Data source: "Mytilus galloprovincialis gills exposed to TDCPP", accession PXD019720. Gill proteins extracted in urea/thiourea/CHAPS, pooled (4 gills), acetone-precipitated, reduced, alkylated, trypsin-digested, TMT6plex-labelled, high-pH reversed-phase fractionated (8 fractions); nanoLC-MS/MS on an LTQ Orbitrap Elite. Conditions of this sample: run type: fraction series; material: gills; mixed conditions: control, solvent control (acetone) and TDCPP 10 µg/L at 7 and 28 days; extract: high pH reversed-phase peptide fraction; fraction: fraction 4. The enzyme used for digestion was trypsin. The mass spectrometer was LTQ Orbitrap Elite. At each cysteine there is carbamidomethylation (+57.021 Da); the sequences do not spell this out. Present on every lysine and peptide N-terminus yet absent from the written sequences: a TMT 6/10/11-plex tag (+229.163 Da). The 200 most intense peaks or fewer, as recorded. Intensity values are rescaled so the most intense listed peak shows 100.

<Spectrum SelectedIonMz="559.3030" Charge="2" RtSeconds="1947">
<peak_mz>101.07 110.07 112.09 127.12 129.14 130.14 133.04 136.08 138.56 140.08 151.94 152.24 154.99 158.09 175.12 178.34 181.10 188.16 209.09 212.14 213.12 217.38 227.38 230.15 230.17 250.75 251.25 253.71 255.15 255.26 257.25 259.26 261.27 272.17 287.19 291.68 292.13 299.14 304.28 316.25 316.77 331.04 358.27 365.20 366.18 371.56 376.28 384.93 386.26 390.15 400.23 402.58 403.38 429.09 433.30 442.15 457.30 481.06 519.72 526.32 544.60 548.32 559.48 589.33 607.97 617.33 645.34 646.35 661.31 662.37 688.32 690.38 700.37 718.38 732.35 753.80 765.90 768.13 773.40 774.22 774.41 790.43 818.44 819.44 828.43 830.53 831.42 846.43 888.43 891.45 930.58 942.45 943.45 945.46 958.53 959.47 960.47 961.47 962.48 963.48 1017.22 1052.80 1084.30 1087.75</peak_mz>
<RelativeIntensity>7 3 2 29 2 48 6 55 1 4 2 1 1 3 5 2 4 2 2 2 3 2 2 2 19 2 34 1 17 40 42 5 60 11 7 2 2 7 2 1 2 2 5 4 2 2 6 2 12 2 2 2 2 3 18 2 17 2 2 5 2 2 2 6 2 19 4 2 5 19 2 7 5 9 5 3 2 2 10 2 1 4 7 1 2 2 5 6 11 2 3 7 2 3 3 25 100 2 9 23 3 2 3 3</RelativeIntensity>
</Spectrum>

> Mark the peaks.
101.07 [Imm-Q]; 112.09 [Imm-R-NH3]; 127.12 [reporter]; 129.14 [reporter]; 130.14 [reporter]; 133.04 [Imm-C(cam)]; 158.09 [y1-NH3]; 175.12 [y1]; 230.17 [cleaved tag]; 255.15 [y2-NH3]; 272.17 [y2]; 287.19 [b1]; 358.27 [a2]; 386.26 [b2]; 400.23 [y3]; 457.30 [b3]; 589.33 [a4]; 617.33 [b4]; 661.31 [y5]; 690.38 [a5]; 700.37 [b5-H2O]; 718.38 [b5]; 732.35 [y6]; 818.44 [a6]; 819.44 [a6 isotope]; 831.42 [y7]; 846.43 [b6]

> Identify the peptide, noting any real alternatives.
GVACTQPR
Estimated confidence: 99%

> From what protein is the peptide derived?
RNA helicase (MGAL_10B046676, A0A8B6EDS8), residues 119 to 126.